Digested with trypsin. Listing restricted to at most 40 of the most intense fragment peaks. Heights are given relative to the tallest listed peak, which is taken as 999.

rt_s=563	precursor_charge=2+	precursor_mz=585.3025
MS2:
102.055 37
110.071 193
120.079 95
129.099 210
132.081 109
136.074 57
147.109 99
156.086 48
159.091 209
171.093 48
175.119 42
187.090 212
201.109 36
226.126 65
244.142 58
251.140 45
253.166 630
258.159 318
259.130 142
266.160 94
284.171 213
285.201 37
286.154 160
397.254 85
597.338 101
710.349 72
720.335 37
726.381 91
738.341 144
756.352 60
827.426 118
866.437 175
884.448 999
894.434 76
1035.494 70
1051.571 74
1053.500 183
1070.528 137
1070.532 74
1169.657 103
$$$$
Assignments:
* 284.171 = y2
* 397.254 = y3
* 597.338 = y5
* 726.381 = y6
* 827.426 = y7
* 884.448 = y8
* 1070.528 = y9
* 286.154 = b2
* 266.160 = y2-H2O
* 866.437 = y8-H2O
* 1053.500 = y9-NH3
* 258.159 = a2
* 102.055 = immonium E
* 110.071 = immonium H
* 159.091 = immonium W
Possible sequences:
#1 VWGTEAELHK	99%
Molecular formula: C53H80N14O16 | Precursor error: +2.4 ppm | Cleavages seen: 7 of 9 | Observed mass: 1168.590 Da